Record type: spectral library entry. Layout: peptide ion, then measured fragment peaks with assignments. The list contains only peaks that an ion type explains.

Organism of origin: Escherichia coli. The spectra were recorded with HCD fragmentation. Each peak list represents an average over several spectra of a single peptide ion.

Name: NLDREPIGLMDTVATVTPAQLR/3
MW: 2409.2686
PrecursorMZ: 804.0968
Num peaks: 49
169.097 26 int PA
173.092 34 int AT
175.119 135 y1
183.149 65 int PI-28
199.071 40 int DT-18
200.139 160 a2
211.144 45 int PI
217.082 129 int DT
228.134 83 b2
229.118 32 int LD
242.150 92 int QL
247.074 69 int MD
268.165 23 int PIG
270.145 31 int TPA
288.203 35 y2
297.155 49 int PAQ
330.111 233 int MDT-18
348.122 110 int MDT
417.180 60 int GLMD
487.298 26 y4
499.262 42 b4
504.777 69 b9^2
567.324 66 y5-17
570.297 37 b10^2
584.351 639 y5
627.311 278 int PIGLMD
628.307 245 b5
669.328 84 b12-18^2
678.334 96 b12^2
685.399 924 y6
718.862 32 b13-18^2
784.467 417 y7
810.444 51 a7
838.441 314 b7
885.515 677 y8
895.462 230 b8
938.541 164 y9-18
956.552 999 y9
980.553 61 a9
1008.547 536 b9
1037.608 36 y10-18
1055.619 122 y10
1139.585 201 b10
1156.664 36 y11
1254.611 138 b11
1271.695 47 y12
1337.651 125 b12-18
1355.660 108 b12
1525.761 32 b14
Posterior probability: 0.99